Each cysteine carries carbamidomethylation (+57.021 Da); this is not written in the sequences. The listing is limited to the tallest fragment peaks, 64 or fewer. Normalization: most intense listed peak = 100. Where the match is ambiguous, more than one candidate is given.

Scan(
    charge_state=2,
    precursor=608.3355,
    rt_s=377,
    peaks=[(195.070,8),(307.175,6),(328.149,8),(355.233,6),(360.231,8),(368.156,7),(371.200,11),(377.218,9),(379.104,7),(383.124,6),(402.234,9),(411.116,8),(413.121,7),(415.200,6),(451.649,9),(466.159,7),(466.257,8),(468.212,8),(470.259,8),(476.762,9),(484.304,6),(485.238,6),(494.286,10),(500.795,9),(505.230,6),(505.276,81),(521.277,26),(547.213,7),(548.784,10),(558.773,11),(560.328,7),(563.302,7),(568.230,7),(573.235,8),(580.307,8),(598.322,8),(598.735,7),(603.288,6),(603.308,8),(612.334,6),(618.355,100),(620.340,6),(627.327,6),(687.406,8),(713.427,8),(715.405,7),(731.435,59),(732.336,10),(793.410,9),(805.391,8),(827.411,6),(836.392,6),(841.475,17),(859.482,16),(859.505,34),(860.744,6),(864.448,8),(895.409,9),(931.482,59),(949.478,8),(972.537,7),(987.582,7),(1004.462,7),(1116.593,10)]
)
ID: VEQQIIGATTR 99%
Modified residues: none
Chemical formula: C51H90N16O18
Theoretical neutral mass: 1214.6619 Da
Error: -4.5 ppm
Intensity explained: 34%
Organism: Mus musculus
Residues whose order the peaks leave open: V1-E2, G7-A8, T9-R11
Peaks accounted for: 355.233 is int QII | 377.218 is y3 | 468.212 is b4-NH3 | 485.238 is b4 | 494.286 is y9^2 | 505.276 is y5 | 580.307 is b5-H2O | 598.322 is b5 | 618.355 is y6 | 713.427 is y7-H2O | 859.505 is y8

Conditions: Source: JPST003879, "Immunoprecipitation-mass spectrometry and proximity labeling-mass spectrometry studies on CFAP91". organism=Mus musculus. The study asks which proteins interact with or lie close to the radial spoke 3 protein CFAP91 in mouse testis and sperm. Testis lysates from wild-type mice and from Cfap91 knockout mice rescued with a CFAP91-BioID2-3xFLAG transgene were immunoprecipitated with anti-FLAG. Sperm from the same genotypes were biotin-labelled and streptavidin pull-downs were analysed by LC-MS/MS. The sample: method: nanoLC-MS/MS, timsTOF Pro. Digested with trypsin.